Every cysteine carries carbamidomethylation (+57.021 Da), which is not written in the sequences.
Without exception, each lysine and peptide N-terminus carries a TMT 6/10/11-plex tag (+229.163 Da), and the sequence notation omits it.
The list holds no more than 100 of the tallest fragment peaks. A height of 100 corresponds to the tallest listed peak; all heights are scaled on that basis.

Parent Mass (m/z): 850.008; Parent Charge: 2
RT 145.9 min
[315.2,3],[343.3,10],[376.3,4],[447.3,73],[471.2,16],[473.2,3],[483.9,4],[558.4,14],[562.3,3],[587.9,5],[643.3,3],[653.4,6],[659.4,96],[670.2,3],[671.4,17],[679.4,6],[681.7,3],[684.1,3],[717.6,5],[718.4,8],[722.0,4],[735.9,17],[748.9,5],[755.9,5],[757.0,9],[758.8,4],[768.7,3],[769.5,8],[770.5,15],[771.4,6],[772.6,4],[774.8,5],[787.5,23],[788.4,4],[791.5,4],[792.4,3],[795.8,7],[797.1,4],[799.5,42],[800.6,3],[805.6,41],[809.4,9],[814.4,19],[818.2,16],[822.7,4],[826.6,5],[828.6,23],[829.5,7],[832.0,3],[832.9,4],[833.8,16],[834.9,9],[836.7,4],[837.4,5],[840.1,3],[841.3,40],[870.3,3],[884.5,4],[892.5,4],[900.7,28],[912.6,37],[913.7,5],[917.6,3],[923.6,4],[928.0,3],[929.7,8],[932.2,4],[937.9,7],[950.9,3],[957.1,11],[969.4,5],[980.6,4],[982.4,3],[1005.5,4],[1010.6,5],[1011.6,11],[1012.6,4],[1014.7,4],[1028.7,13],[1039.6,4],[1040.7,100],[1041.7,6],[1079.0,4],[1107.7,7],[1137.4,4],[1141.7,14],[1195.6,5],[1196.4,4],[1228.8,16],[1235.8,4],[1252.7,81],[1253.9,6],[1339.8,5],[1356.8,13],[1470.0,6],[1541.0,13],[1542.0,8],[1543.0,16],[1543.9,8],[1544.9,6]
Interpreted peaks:
- 343.3: b1
- 447.3: y2
- 471.2: b2
- 558.4: b3
- 653.4: b4-18
- 659.4: y4
- 671.4: b4
- 769.5: y5-18
- 770.5: y5-17
- 771.4: y5-17 M+1
- 787.5: y5
- 788.4: y5 M+1
- 799.5: b5
- 800.6: b5 M+1
- 805.6: b10^2
- 841.3: parent-18^2
- 900.7: y6
- 912.6: b6
- 913.7: b6 M+1
- 1010.6: y7-18
- 1011.6: y7-17
- 1028.7: y7
- 1040.7: b7
- 1041.7: b7 M+1
- 1141.7: y8
- 1228.8: y9
- 1235.8: b9-17
- 1252.7: b9
- 1253.9: b9 M+1
- 1339.8: y10-17
- 1356.8: y10
Potential peptides: {"LQSLQLQPDKA": 0.99}
Modified residues: only the fixed ones
Molecular formula: C70[13C]8H133N17[15N]2O22
Theoretical neutral mass: 1698.0082 Da
Matched intensity: 64%
Bond coverage: 9 of 10
Measured neutral mass: 1698.001 Da
Specificity: one end was not made by the enzyme

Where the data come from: Sample organism: Rattus norvegicus. Recorded for this sample: strain: Han Wistar (RjHan:WI); time: 12 weeks on diet; diet: CDAA and CSAA animals mixed in one TMT plex. The enzyme used for digestion was trypsin. MS instrument: Orbitrap Fusion Lumos | fragmentation: CID. Fragment tolerance: 0.5 m/z.